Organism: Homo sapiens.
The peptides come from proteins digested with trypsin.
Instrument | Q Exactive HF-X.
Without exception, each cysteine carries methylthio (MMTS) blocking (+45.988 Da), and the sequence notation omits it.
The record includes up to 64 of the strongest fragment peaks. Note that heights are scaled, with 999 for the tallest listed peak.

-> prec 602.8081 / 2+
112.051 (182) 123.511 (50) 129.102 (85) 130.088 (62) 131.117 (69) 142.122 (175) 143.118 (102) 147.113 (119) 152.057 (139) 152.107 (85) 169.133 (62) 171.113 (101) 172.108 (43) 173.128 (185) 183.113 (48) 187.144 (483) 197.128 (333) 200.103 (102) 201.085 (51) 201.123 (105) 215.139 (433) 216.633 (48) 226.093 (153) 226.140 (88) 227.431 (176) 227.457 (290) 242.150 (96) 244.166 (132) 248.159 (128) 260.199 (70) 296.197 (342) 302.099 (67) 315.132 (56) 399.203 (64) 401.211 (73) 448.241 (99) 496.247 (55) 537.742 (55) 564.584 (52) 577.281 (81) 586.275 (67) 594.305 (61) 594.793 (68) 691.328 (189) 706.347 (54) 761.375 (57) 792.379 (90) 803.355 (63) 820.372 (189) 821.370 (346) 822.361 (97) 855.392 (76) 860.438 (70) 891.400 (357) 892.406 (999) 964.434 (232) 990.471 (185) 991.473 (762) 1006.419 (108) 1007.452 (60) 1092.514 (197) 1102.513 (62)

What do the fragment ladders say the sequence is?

The precursor is at m/z 602.8081, its charge is 2+, and its neutral mass is 1203.602 Da.

y ions read from the C-terminal end; the starting point is water plus a proton (19.018):
y1 147.113: +128.095 = K
y2 248.159: +101.046 = T
y4 448.241: +200.082 = a gap (could be A + E, in either order)
y5 577.281: +129.040 = E
y6 691.328: +114.047 = N
y7 820.372: +129.044 = E
y8 891.400: +71.028 = A
y9 990.471: +99.071 = V
Gap from the last y ion to MH+: 214.14 = a gap (could be L/I + T, in either order)

The steps fix [214.14 Da]VAENE[200.082 Da]TK, where a mass stands for residues that they leave open.

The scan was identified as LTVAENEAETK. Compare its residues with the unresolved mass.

Gap 214.14 -> LT (214.132)
Gap 200.082 -> AE (200.080)
Peptide mass: 1203.598 Da (calculated).

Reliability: 99%
Peak identities: 147.113 y1 +K | 248.159 y2 +T | 448.241 y4 +AE | 577.281 y5 +E | 691.328 y6 +N | 820.372 y7 +E | 891.400 y8 +A | 990.471 y9 +V | 215.139 b2 +LT | 129.102 y1-H2O | 130.088 y1-NH3 | 803.355 y7-NH3 | 537.742 y10-NH3^2 | 197.128 b2-H2O | 296.197 b3-H2O | 187.144 a2 | 594.305 precursor-NH3^2 | 315.132 internal AEN